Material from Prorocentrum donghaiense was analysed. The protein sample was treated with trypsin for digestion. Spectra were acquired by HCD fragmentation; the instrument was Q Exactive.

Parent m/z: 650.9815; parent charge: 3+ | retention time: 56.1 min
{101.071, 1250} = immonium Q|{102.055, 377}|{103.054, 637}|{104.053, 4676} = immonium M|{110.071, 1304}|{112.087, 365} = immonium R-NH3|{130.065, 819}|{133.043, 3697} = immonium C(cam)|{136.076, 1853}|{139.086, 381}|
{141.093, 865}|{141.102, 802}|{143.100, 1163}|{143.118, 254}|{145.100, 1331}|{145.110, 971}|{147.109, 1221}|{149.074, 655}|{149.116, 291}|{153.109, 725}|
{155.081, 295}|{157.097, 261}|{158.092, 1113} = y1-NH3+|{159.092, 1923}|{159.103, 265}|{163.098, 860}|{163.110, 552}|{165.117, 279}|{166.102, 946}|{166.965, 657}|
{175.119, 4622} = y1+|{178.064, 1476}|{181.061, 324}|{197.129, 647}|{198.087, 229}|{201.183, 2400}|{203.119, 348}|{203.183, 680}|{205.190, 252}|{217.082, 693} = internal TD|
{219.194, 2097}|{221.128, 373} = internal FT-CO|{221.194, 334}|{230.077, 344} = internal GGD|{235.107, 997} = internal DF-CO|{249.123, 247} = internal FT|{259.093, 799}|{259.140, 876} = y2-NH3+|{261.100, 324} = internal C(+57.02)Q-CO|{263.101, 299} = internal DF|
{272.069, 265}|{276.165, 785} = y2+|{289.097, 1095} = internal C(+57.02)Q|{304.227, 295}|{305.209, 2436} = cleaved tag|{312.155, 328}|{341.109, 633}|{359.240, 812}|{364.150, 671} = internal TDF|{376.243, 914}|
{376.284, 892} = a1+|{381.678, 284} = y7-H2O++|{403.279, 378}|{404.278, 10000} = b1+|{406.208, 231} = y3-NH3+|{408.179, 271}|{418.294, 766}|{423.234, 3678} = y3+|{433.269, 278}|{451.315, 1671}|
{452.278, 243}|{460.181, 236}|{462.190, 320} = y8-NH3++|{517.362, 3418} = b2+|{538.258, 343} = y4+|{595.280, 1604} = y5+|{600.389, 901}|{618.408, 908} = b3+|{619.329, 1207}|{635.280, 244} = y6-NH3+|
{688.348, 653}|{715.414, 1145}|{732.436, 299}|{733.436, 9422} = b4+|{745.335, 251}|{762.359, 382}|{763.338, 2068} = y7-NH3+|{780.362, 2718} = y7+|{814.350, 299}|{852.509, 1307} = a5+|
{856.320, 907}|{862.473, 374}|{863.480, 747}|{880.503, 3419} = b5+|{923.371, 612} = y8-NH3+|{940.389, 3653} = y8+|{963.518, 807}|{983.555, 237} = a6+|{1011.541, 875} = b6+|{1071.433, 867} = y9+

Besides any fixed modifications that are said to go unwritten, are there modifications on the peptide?
Modified: yes (an iTRAQ 8-plex tag on the N-terminus and carbamidomethylation on C7).

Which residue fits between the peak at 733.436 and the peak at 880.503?
The interval measures 147.067 and matches phenylalanine (F), residue mass 147.068.

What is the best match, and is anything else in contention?
#1 (+304.21)-VITDFMC(+57.02)QGGDFTR [99%]

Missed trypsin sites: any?
Count: 0.